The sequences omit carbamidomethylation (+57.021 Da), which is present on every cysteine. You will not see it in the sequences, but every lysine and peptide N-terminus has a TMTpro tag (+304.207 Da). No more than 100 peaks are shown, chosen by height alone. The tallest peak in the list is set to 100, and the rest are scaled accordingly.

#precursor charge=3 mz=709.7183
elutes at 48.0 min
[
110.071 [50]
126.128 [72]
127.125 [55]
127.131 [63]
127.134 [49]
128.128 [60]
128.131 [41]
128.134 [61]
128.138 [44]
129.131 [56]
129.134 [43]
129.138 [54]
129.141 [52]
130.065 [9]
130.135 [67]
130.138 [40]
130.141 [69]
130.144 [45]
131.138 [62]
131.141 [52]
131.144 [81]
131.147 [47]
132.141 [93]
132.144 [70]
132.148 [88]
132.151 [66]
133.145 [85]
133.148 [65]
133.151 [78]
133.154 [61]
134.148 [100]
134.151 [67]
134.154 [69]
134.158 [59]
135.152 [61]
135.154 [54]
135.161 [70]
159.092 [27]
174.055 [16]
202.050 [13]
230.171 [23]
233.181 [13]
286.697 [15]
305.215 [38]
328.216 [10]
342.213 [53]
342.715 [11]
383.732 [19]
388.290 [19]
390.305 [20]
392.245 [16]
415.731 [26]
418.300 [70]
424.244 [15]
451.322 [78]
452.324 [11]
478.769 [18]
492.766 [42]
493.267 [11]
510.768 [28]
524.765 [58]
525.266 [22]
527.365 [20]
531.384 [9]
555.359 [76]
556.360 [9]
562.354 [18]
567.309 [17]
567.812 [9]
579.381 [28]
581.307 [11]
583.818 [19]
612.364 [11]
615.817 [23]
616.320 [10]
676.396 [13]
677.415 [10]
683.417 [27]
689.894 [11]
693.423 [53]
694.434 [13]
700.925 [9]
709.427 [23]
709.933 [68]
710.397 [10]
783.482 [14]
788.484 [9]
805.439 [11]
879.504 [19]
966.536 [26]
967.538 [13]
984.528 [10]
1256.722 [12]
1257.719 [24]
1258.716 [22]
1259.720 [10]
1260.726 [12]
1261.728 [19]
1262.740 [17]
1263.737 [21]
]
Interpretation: LHQM[Oxidation]W[Dioxidation]LSWNQK, 0.90
PTMs: oxidation on M4 and dioxidation on W5
Chemical formula: C84[13C]14H149N21[15N]4O25S
Monoisotopic mass: 2126.1228 Da
Error: +4.8 ppm
Explained intensity: 82%
Bonds covered: 10 of 10
Protein match: Perilipin-3 (PLIN3, O60664)
Protein positions: 297-307
Precursor neutral mass: 2126.133 Da
Peak identities:
451.322  y1 +K
579.381  y2 +Q
693.423  y3 +N
879.504  y4 +W
966.536  y5 +S
418.300  b1 +L
555.359  b2 +H
683.417  b3 +Q
342.213  b3^2
415.731  b4^2 +M[Oxidation]
524.765  b5^2 +W[Dioxidation]
581.307  b6^2 +L
562.354  y2-NH3
676.396  y3-NH3
984.528  b5-CH4SO
615.817  b7-H2O^2
390.305  a1
527.365  a2
110.071  imm H
159.092  imm W
305.215  whole tag
126.128  reporter
127.125  reporter
127.131  reporter
127.134  reporter
128.128  reporter
128.131  reporter
128.134  reporter
128.138  reporter
129.131  reporter
129.134  reporter
129.138  reporter
129.141  reporter
130.135  reporter
130.138  reporter
130.141  reporter
130.144  reporter
131.138  reporter
131.141  reporter
131.144  reporter
131.147  reporter
132.141  reporter
132.144  reporter
132.148  reporter
132.151  reporter
133.145  reporter
133.148  reporter
133.151  reporter
133.154  reporter
134.148  reporter
134.151  reporter
134.154  reporter
134.158  reporter
135.152  reporter
135.154  reporter
135.161  reporter
342.715  b3^2 isotope
452.324  y1 isotope
525.266  b5^2 isotope
556.360  b2 isotope
616.320  b7-H2O^2 isotope
967.538  y5 isotope

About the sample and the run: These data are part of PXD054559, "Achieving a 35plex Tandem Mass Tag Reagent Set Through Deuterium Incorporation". This one is from Homo sapiens. Conditions of this sample: material: cells. Proteolytic enzyme: trypsin. The data were collected using HCD fragmentation.